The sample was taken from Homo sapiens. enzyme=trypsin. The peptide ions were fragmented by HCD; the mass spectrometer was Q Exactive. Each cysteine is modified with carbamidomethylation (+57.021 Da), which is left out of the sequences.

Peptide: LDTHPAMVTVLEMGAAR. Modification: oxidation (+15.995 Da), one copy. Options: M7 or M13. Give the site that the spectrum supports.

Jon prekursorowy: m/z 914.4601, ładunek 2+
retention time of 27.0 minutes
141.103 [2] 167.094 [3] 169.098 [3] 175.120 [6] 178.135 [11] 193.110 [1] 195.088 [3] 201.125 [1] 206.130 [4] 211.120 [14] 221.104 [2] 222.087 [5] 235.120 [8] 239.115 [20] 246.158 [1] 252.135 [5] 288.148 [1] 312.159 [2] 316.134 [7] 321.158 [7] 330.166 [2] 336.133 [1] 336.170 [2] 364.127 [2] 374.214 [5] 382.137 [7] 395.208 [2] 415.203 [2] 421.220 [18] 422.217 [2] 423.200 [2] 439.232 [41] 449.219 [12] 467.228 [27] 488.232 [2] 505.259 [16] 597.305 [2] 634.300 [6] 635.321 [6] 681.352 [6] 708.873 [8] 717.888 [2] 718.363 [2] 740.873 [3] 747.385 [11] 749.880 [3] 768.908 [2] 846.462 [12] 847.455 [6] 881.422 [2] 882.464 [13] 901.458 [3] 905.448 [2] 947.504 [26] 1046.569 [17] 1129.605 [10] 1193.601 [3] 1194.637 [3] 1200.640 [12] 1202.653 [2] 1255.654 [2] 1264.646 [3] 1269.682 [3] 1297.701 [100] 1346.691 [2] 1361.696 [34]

M7 is the site: LDTHPAM[Oxidation]VTVLEMGAAR. The site that agrees with y5 at 505.259, y9 at 947.504 and y10 at 1046.569 is M7 and not M13.

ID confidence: 99%
Identified fragments:
175.12  y1
246.16  y2
374.21  y4
505.26  y5
634.30  y6
747.39  y7
846.46  y8
947.50  y9
1046.57  y10
1193.60  y11
597.31  y11++
1264.65  y12
1361.70  y13
681.35  y13++
749.88  y14++
330.17  b3
467.23  b4
635.32  b6
881.42  b8
1194.64  b11
488.23  y5-NH3
1129.61  y11-CH4SO
1200.64  y12-CH4SO
1297.70  y13-CH4SO
740.87  y14-H2O++
312.16  b3-H2O
449.22  b4-H2O
201.13  a2
439.23  a4
882.46  parent-CH4SO++
905.45  parent-H2O++
316.13  internal-PAM[Oxidation]
336.17  internal-THP
415.20  internal-PAM[Oxidation]V